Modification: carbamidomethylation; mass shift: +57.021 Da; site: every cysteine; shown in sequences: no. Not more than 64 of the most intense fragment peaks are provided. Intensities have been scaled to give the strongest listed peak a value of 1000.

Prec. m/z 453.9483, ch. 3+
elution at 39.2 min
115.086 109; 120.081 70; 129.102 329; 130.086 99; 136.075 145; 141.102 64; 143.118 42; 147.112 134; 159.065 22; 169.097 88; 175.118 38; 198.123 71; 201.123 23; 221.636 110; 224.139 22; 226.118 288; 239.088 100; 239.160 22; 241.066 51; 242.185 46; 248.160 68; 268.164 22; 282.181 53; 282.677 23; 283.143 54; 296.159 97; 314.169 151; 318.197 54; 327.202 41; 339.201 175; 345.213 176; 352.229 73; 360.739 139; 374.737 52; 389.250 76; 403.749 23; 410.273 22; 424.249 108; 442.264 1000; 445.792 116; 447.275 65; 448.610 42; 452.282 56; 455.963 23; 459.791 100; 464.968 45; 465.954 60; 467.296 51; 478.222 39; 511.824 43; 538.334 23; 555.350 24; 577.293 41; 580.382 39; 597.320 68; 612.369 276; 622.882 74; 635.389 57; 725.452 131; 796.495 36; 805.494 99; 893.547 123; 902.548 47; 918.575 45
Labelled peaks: 147.11 is y1; 248.16 is y2; 345.21 is y3; 442.26 is y4; 221.64 is y4 2+; 555.35 is y5; 612.37 is y6; 725.45 is y7; 796.50 is y8; 893.55 is y9; 447.28 is y9 2+; 226.12 is b2; 339.20 is b3; 467.30 is b4; 282.68 is b5 2+; 635.39 is b6; 318.20 is b6 2+; 374.74 is b7 2+; 805.49 is b8; 918.58 is b9; 459.79 is b9 2+; 129.10 is y1-H2O; 130.09 is y1-NH3; 327.20 is y3-H2O; 622.88 is y12-H2O 2+; 198.12 is a2; 141.10 is int(PA-CO); 169.10 is int(PA); 242.19 is int(LK); 268.16 is int(GLP); 282.18 is int(PAL); 296.16 is int(PPT); 410.27 is int(LKPA); 452.28 is int(PALGL)
Best hit: PQLKPALGLPPTK
Assignment confidence: 0.99
Modifications: none
Molecular formula: C64H110N16O16
Monoisotopic mass: 1358.8286 Da
Mass error: -4.0 ppm
Matched intensity: 69%
Organism: Homo sapiens
Observed mass: 1358.823 Da

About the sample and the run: Species: Homo sapiens. The spectra were recorded with HCD fragmentation.